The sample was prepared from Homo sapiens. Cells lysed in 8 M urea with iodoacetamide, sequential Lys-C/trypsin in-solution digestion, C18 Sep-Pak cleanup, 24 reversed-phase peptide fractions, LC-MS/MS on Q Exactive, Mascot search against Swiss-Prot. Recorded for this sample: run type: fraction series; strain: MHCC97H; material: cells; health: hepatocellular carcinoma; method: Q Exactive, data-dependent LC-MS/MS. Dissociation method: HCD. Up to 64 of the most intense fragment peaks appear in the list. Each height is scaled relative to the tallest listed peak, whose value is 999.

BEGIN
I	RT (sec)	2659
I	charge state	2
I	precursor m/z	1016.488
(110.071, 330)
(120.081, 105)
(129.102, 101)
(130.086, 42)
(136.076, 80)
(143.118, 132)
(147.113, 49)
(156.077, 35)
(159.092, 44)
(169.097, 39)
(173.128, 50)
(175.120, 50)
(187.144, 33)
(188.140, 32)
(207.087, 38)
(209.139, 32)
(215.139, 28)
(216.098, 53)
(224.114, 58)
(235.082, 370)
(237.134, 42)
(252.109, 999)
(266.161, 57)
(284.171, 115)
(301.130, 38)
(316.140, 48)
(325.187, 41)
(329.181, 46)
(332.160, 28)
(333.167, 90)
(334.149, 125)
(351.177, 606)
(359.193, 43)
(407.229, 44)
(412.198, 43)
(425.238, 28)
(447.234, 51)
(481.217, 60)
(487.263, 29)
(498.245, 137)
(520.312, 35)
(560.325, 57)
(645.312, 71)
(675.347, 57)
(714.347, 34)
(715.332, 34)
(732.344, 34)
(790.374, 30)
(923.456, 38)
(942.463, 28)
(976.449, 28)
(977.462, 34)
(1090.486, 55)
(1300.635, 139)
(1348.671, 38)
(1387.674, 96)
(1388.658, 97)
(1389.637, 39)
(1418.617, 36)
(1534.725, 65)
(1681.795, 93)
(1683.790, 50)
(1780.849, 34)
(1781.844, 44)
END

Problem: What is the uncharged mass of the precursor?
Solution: 2030.961 Da = 2 × (m/z − 1.00728).

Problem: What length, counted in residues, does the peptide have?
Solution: Residues: 16.

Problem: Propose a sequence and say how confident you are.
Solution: NHVFFSPINWDDLYHK
Match confidence: 99%

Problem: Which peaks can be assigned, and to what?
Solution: 110.071 [imm(H)], 120.081 [imm(F)], 129.102 [y1-H2O], 130.086 [y1-NH3], 136.076 [imm(Y)], 147.113 [y1], 159.092 [imm(W)], 209.139 [internal HV-CO], 224.114 [a2], 235.082 [b2-NH3], 237.134 [internal HV], 252.109 [b2], 266.161 [y2-H2O], 284.171 [y2], 301.130 [internal NW], 325.187 [internal PIN], 332.160 [internal FSP], 333.167 [b3-H2O], 334.149 [b3-NH3], 351.177 [b3], 447.234 [y3], 481.217 [b4-NH3], 498.245 [b4], 645.312 [b5], 675.347 [y5], 732.344 [b6], 790.374 [y6], 976.449 [y7], 1090.486 [y8], 1300.635 [y10], 1387.674 [y11], 1534.725 [y12], 1681.795 [y13]

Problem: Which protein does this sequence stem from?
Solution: Serine/threonine-protein kinase Sgk2 (SGK2, Q9HBY8), residues 288 to 303.

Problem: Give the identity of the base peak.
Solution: Peak m/z 252.109 -> b2: the first 2 residues (NH), charge 1+.

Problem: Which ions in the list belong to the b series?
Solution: b2, b3, b4, b5 and b6.